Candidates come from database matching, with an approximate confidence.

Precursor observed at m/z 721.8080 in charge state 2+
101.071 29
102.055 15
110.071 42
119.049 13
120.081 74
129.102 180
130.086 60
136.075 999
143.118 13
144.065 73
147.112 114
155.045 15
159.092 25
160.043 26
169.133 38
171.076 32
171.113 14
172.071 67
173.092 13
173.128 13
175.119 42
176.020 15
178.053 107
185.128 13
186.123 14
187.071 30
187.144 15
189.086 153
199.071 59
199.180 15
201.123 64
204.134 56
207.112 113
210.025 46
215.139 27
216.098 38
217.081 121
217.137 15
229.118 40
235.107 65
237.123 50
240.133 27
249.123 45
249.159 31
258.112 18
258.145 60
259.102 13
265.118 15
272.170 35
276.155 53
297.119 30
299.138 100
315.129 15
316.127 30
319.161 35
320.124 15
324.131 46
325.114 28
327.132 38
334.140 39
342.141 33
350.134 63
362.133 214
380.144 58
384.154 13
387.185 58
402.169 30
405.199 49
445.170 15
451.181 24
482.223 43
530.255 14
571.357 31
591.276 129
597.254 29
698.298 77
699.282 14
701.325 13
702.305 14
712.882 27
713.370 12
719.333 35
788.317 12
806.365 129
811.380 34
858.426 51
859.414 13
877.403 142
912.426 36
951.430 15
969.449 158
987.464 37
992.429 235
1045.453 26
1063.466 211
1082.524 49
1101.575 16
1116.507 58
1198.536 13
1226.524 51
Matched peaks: y1 +K 147.112, y2 +E 276.155, y3 +E 405.199, y4 +W 591.276, y5 +Q 719.333, y6 +S 806.365, y7 +A 877.403, y8 +D 992.429, y9 +A 1063.466, y10 +Y 1226.524, b2 +DT 217.081, b3 +Y 380.144, b4 +A 451.181, y1-H2O 129.102, y1-NH3 130.086, y2-H2O 258.145, y3-H2O 387.185, y5-H2O 701.325, y5-NH3 702.305, y9-H2O 1045.453, b2-H2O 199.071, b3-H2O 362.133, a2 189.086, AD internal 187.071, YA-CO internal 207.112, SQ internal 216.098, YA internal 235.107, TY-CO internal 237.123, TY internal 265.118, WE internal 316.127, YAD internal 350.134, WEE internal 445.170, immonium Q 101.071, immonium E 102.055, immonium Y 136.075, immonium W 159.092
Proposed peptide: DTYADASQWEEK, secure
Modified residues: none; Theoretical neutral mass: 1441.5998 Da; Precursor error: +1.2 ppm; Share of listed intensity explained: 62%; Bonds covered: 10 of 11; Precursor neutral mass: 1441.601 Da; Order not fixed by the main ion series: D1-T2

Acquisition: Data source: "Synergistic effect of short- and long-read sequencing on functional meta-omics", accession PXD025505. Recorded for this sample: organism: human gut metagenome; material: feces; clinical group: healthy; extract: protein fraction from sequential DNA/RNA/protein extraction, in-gel tryptic digest. The protease used was trypsin. Acquisition instrument: Q Exactive HF.